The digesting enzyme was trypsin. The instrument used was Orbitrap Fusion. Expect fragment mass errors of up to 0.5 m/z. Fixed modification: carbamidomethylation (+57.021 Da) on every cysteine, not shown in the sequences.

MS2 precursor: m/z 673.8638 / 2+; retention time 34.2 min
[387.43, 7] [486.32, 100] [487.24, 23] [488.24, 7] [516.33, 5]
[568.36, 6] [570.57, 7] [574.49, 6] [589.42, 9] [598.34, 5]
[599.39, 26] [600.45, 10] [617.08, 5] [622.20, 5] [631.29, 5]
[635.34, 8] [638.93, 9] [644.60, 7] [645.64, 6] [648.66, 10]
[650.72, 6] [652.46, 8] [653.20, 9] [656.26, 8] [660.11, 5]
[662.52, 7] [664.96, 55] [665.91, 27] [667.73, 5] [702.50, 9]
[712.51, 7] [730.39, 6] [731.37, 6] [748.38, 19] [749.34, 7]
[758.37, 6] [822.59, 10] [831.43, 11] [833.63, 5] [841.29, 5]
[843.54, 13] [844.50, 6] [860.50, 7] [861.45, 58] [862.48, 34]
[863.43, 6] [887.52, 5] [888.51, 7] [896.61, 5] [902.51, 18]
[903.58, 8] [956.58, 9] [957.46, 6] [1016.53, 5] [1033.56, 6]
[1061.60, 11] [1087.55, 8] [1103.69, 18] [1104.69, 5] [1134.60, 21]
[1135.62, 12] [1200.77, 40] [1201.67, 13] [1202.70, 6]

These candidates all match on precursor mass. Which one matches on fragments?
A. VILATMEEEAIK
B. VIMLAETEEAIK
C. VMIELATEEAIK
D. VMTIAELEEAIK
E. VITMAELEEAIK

Answer: E

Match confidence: high, 99%
Interpreted peaks: 516.33 b5+, 589.42 y5+, 664.96 parent-H2O++, 702.50 y6+, 758.37 b7+, 831.43 y7+, 887.52 b8+, 902.51 y8+, 903.58 y8+ 13C, 1033.56 y9+, 1087.55 b10+, 1134.60 y10+, 1135.62 y10+ 13C, 1200.77 b11+, 1201.67 b11+ 13C